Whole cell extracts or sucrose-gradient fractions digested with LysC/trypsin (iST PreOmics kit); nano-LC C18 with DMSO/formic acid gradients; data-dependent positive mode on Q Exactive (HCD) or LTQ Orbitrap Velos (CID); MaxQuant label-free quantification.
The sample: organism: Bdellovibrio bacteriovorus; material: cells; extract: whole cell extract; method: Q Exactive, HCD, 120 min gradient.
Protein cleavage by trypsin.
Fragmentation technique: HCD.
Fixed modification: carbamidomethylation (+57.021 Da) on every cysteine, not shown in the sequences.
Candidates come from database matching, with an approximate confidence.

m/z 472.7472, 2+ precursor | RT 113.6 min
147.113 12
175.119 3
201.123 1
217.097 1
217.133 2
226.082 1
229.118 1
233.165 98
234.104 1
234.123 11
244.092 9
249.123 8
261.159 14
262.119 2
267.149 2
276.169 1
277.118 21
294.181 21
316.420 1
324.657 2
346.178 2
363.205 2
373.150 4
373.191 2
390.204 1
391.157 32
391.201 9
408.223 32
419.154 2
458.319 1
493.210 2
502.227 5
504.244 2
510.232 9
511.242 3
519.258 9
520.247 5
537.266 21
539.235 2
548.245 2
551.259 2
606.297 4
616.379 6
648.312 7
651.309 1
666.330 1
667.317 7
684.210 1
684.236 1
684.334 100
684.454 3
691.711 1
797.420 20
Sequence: FLFENFK (very high, 99%)
Modifications: none; Calculated monoisotopic mass: 943.4804 Da; Cleavages seen: 6 of 6; Protein match: Malonyl CoA-acyl carrier protein transacylase (B9G79_09040, A0A1Z3N8D4); Location: 19-25; Residues whose order the peaks leave open: none
Ions assigned: y1 at 147.113; y2 at 294.181; y5 at 684.334; y6 at 797.420; b2 at 261.159; b3 at 408.223; b4 at 537.266; b5 at 651.309; y2-H2O at 276.169; y3-NH3 at 391.201; y5-H2O at 666.330; y6-H2O(2+) at 390.204; b4-H2O at 519.258; a2 at 233.165; internal EN-H2O at 226.082; internal NF-CO at 234.123; internal EN at 244.092; internal FE-CO at 249.123; internal NF at 262.119; internal FE at 277.118; internal LFEN at 504.244